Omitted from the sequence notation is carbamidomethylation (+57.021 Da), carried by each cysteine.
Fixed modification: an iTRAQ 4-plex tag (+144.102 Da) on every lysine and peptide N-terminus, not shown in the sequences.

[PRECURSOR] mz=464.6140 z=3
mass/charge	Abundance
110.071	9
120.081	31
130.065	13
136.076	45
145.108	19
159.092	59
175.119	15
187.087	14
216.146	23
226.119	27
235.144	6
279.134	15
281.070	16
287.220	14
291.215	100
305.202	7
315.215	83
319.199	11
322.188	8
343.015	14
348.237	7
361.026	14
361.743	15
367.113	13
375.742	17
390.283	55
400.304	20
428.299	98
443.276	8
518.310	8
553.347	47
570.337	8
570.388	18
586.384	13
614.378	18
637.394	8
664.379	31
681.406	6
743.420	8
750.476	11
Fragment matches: imm(Y) 136.076 | intact tag 145.108 | imm(W) 159.092 | b1 216.146 | PQ internal 226.119 | a2 287.220 | y1 291.215 | b2 315.215 | y2 390.283 | a3 400.304 | b3 428.299 | y3 553.347 | a4 586.384 | b4 614.378 | y4-NH3 664.379 | y4 681.406
Candidate: AVIWPQYVK
Estimated probability: 0.99
Molecular formula: C63[13C]6H106N14[15N]2O14
Calculated monoisotopic mass: 1390.8216 Da
Intensity explained: 69%
Protein's organism: Mus musculus
Observed mass: 1390.820 Da
Stretches of unproven order: none

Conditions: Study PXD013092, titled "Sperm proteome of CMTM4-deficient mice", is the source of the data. This sample is of Mus musculus origin. Peptides were produced with trypsin as the protease. Which instrument? Q Exactive.